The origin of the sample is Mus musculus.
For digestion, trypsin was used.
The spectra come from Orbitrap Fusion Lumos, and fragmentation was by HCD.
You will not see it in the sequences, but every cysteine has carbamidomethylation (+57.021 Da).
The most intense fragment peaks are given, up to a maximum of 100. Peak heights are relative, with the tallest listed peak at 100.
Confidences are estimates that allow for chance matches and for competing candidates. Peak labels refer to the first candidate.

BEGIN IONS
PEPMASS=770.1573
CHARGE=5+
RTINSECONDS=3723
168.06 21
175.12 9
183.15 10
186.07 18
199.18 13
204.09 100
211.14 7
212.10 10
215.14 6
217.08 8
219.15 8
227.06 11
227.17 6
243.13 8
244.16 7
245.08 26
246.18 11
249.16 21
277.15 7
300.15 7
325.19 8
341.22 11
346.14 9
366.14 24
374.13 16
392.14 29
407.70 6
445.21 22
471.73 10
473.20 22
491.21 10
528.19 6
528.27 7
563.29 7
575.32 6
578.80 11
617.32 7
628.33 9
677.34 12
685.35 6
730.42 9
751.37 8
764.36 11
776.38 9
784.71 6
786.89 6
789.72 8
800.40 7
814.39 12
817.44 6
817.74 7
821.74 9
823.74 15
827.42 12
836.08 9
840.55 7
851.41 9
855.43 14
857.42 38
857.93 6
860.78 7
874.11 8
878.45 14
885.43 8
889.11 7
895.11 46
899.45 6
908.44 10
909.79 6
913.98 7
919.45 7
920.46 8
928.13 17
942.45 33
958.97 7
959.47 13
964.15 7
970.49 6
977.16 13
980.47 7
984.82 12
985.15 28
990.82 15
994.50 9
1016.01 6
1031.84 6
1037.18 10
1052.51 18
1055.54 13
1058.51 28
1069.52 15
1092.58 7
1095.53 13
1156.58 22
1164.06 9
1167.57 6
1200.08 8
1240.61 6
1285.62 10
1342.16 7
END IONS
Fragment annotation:
  175.12 y1 +R
  563.29 y4 +IQM[Oxidation]
  677.34 y5 +N
  814.39 y6 +H
  407.70 y6++
  885.43 y7 +A
  942.45 y8 +G
  471.73 y8++
  1055.54 y9 +L
  528.27 y9++
  1156.58 y10 +T
  578.80 y10++
  628.33 y11++ +V
  685.35 y12++ +N
  913.98 y17++
  789.72 y22+++
  1240.61 y23++ +L
  827.42 y23+++
  245.08 b2 +ED
  392.14 b3 +F
  491.21 b4 +V
  776.38 b7 +LTA
  878.45 y8-CH4SO
  1092.58 y10-CH4SO
  227.06 b2-H2O
  374.13 b3-H2O
  473.20 b4-H2O
  217.08 a2
  168.06 HexNAc-2H2O
  186.07 HexNAc-H2O
  204.09 HexNAc
  366.14 HexHexNAc
  528.19 Hex2HexNAc
  990.82 Y0+++
  1058.51 Y1+++
  215.14 int LT
Best match: EDFVLTAAHCLGSSINVTLGAHNIQM[Oxidation]R plus an N-glycan near 876 Da; its composition is open
Probability: 90%
Observed mass: 3845.750 Da